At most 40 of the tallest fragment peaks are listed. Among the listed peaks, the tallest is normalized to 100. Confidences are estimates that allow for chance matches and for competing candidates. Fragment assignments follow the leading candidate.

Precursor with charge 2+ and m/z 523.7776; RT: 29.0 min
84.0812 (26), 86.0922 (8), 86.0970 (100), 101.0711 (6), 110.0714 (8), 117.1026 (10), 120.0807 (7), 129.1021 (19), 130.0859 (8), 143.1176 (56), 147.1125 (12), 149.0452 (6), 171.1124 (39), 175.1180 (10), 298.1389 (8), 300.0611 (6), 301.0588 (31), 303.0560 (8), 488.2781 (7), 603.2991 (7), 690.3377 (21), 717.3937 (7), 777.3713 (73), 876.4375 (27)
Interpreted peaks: {"y1+ +R": 175.1180, "y4+ +ELA": 488.2781, "y5+ +D": 603.2991, "y6+ +S": 690.3377, "y7+ +S": 777.3713, "y8+ +V": 876.4375, "b2+ +GL": 171.1124, "a2+": 143.1176, "imm L/I": 86.0970}
Match: GLVSSDELAR [99%]
Modifications: none
Mass error: +0.2 ppm
Bond coverage: 6 of 9
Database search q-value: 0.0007
Precursor neutral mass: 1045.541 Da
Order not fixed by the main ion series: G1-L2, E7-A9

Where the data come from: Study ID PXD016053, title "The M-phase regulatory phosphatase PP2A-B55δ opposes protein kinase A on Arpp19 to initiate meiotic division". The material is from Xenopus laevis. Digested with trypsin. Instrument: Q Exactive Plus.